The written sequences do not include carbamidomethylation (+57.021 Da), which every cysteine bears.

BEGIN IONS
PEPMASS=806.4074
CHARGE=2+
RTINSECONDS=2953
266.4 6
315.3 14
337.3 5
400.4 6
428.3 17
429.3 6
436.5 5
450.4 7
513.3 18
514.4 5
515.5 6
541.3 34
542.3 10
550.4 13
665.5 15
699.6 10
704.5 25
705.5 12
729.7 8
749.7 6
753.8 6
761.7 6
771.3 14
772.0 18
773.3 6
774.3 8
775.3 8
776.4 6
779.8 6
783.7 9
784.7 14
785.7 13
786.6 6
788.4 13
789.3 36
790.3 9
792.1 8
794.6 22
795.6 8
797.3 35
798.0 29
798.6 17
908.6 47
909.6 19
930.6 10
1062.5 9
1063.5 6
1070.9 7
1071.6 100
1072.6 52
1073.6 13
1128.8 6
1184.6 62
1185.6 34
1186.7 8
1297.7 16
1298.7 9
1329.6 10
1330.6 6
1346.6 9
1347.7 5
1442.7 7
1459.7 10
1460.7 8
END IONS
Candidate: GPCIIYNEDNGIIK[Label:13C(6)]
Confidence in the match: high
Mods: a heavy SILAC label on K14; Formula: C64[13C]6H112N18O23S; Explained intensity: 69%; Bond coverage: 11 of 13; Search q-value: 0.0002; Protein match: Large ribosomal subunit protein uL4 (RPL4, P36578); Organism: Homo sapiens; Neutral mass: 1610.800 Da
Peak assignments:
266.4 y2
315.3 b3
400.4 a4
428.3 b4
429.3 b4 13C
436.5 y4
513.3 a5
541.3 b5
542.3 b5 13C
550.4 y5
665.5 y6
704.5 b6
705.5 b6 13C
729.7 y12^2+
794.6 y7
795.6 y7 13C
797.3 p-H2O^2+
908.6 y8
909.6 y8 13C
930.6 b8-NH3
1062.5 b9
1063.5 b9 13C
1071.6 y9
1072.6 y9 13C
1184.6 y10
1185.6 y10 13C
1297.7 y11
1298.7 y11 13C
1329.6 b12-NH3
1330.6 b12-NH3 13C
1346.6 b12
1347.7 b12 13C
1442.7 b13-NH3
1459.7 b13
1460.7 b13 13C

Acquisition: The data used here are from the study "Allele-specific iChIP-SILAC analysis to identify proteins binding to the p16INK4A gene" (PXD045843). Sample species: Homo sapiens. Conditions of this sample: strain: HCT116; material: cells; treatment: anti-FLAG immunoprecipitation (iChIP of p16INK4A locus). Protease for the digest: trypsin. Fragmentation was carried out by CID, with LTQ Orbitrap Velos as the instrument. Fragment tolerance: 0.5 m/z.